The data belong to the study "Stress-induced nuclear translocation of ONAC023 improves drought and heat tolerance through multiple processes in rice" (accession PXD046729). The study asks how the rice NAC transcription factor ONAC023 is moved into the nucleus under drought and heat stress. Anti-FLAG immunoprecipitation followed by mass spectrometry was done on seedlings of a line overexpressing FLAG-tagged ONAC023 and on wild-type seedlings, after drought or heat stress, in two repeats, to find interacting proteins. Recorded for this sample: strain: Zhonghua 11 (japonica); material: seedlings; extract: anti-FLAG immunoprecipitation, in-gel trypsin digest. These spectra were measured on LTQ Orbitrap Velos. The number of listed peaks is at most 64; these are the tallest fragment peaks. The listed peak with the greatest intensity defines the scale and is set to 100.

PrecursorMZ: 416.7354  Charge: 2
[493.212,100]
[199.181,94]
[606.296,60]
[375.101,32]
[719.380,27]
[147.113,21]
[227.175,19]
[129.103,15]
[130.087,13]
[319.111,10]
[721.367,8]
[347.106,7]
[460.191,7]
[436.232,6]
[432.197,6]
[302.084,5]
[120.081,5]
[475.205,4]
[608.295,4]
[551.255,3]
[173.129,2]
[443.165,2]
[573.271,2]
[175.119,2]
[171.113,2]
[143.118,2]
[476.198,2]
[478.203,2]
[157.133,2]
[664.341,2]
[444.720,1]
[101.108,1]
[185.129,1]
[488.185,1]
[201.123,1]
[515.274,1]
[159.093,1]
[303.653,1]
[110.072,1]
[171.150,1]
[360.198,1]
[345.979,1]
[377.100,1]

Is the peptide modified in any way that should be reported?
Yes, list carbamidomethylation on C4.

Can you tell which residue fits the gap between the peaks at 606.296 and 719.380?
Peak-to-peak difference 113.084; matches leucine or isoleucine (L/I), residue mass 113.084.

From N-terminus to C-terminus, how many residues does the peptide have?
Peptide length = 7 residues.

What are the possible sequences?
LLAC[Carbamidomethyl]DIK, 98%

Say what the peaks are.
imm. K 101.108, y1-H2O 129.103, y1-NH3 130.087, y1 147.113, internal-LA-CO 157.133, internal-LA 185.129, a2 199.181, b2 227.175, y5²⁺ 303.653, internal-AC[Carbamidomethyl]D 347.106, y6²⁺ 360.198, internal-LAC[Carbamidomethyl]D 460.191, b5 573.271, y5 606.296, y6 719.380

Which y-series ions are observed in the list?
y1, y5 and y6.

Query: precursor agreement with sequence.
The theoretical value, m/z 416.7335, yields a relative error of +4.6 ppm.

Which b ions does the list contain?
b2 and b5.

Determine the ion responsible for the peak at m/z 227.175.
m/z 227.175: b2, the first 2 residues (LL), charge 1+.